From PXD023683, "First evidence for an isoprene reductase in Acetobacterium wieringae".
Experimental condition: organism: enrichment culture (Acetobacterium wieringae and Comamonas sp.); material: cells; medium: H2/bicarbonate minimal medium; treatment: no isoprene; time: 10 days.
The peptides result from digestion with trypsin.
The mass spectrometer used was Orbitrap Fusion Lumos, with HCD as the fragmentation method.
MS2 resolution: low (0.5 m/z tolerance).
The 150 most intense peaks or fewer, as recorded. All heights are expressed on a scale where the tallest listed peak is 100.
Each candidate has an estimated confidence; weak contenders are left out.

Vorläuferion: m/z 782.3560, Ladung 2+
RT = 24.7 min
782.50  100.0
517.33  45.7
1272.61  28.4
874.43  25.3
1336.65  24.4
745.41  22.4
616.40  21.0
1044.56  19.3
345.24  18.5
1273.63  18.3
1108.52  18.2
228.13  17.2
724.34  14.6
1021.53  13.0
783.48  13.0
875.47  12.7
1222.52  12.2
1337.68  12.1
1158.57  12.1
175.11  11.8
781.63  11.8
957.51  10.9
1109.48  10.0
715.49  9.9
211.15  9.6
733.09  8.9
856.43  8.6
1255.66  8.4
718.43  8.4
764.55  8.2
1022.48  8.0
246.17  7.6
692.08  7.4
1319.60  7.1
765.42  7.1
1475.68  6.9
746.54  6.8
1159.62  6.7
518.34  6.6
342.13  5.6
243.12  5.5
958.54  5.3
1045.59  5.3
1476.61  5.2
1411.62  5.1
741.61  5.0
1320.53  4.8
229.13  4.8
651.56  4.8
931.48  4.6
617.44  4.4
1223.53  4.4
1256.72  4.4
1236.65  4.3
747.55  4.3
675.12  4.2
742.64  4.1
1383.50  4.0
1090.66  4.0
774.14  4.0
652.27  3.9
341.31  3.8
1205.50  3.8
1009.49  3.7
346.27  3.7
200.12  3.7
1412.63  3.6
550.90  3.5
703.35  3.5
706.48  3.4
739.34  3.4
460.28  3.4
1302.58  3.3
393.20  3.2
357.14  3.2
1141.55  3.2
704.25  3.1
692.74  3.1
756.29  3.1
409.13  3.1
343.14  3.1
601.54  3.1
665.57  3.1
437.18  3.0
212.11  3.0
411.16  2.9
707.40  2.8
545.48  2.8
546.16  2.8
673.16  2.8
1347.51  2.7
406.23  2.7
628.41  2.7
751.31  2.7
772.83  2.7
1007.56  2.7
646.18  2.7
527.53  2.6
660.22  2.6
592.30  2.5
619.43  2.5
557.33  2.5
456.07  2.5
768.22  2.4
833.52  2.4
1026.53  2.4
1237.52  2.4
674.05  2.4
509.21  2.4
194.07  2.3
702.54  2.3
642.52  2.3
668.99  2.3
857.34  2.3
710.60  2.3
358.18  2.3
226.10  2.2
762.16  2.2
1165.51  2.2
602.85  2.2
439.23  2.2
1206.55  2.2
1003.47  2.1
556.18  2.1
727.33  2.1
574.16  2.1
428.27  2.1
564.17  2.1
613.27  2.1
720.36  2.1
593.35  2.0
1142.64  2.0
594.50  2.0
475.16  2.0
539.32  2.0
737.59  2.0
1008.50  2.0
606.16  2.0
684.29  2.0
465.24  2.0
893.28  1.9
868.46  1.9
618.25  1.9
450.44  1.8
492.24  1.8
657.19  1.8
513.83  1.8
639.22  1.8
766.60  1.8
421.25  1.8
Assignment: VQNNSM(ox)EEVGDVAR 0.99
Formula: C61H102N20O26S
Calculated monoisotopic mass: 1562.6995 Da
Error: -1.3 ppm
Share of listed intensity explained: 39%
Order not shown by the fragments: none
Fragment matches: y1 = 175.11 | a2 = 200.12 | b2-NH3 = 211.15 | b2 = 228.13 | y2 = 246.17 | b3 = 342.13 | y3 = 345.24 | a4 = 428.27 | b4-NH3 = 439.23 | y4 = 460.28 | y5 = 517.33 | y5 M+1 = 518.34 | y6 = 616.40 | y6 M+1 = 617.44 | y7-H2O = 727.33 | y13(2+) = 733.09 | y7 = 745.41 | y7 M+1 = 746.54 | y8-H2O = 856.43 | y8 = 874.43 | y8 M+1 = 875.47 | y9-H2O = 1003.47 | y9 = 1021.53 | y9 M+1 = 1022.48 | y10 = 1108.52 | y10 M+1 = 1109.48 | y11-NH3 = 1205.50 | y11-NH3 M+1 = 1206.55 | y11 = 1222.52 | y11 M+1 = 1223.53 | y12-NH3 = 1319.60 | y12-NH3 M+1 = 1320.53 | y12 = 1336.65 | y12 M+1 = 1337.68